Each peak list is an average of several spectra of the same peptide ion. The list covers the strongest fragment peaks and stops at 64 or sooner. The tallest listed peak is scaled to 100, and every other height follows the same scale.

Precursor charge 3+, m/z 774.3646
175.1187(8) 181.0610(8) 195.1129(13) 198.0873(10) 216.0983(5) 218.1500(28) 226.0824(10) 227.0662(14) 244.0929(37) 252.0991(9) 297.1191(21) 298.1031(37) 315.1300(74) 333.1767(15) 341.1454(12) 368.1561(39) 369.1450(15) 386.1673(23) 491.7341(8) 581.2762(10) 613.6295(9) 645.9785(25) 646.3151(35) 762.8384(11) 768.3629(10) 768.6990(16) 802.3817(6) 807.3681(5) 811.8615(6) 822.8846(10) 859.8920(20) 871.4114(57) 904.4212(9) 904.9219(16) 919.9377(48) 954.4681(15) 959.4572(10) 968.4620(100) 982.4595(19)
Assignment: QDAAPPPPHAIEDGYRGTDDAK
Estimated confidence: 0.90
Other candidates: none in contention
Bond coverage: 8 of 21
Order taken from the database: Q1-D2, P8-D19, A21-K22
Identified fragments: 218.1500 [y2], 333.1767 [y3], 822.8846 [y15^2], 871.4114 [y16^2], 919.9377 [y17^2], 968.4620 [y18^2], 244.0929 [b2], 315.1300 [b3], 386.1673 [b4], 959.4572 [y18-18^2], 226.0824 [b2-18], 227.0662 [b2-17], 297.1191 [b3-18], 298.1031 [b3-17], 368.1561 [b4-18], 369.1450 [b4-17], 216.0983 [a2], 768.3629 [p-18^3], 195.1129 [PP internal], 768.6990 [p-18^3 M+1]

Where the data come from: Material from Escherichia coli was analysed. The spectra were recorded with HCD fragmentation.